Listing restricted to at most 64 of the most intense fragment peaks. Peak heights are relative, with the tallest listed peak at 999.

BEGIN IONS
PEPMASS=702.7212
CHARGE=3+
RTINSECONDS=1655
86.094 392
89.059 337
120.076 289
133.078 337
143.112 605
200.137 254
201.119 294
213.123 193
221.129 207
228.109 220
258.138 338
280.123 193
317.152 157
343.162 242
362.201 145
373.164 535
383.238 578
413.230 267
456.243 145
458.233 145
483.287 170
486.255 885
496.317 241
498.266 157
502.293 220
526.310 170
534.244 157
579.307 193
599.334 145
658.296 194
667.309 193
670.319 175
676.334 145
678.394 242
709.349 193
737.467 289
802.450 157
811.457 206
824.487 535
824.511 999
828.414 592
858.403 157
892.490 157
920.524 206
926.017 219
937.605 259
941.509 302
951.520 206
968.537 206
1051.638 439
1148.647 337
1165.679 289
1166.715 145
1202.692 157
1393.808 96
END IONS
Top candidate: [+57.0215]-ISDILNDINNISLQLHVK (fairly confident)
Mods: carbamidomethylation on the N-terminus
Molecular formula: C92H156N26O30
Calculated monoisotopic mass: 2105.1481 Da
Mass error: -3.0 ppm
Explained intensity: 42%
Backbone bonds with an ion: 11 of 17
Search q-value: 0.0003
Protein: Serine hydroxymethyltransferase (glyA, A0A7K1NY42)
Location: 381-398
Species: Helicobacter pylori
Observed mass: 2105.142 Da
Peak assignments:
383.238 → y3+
496.317 → y4+
737.467 → y6+
824.487 → y7+
1051.638 → y9+
526.310 → y9++
1165.679 → y10+
968.537 → y17++
373.164 → b3+
486.255 → b4+
599.334 → b5+
828.414 → b7+
941.509 → b8+
1148.647 → y10-NH3+
802.450 → y14-NH3++
343.162 → internal LND
456.243 → internal DILN
86.094 → L/I immonium

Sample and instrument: Proteins were digested with trypsin.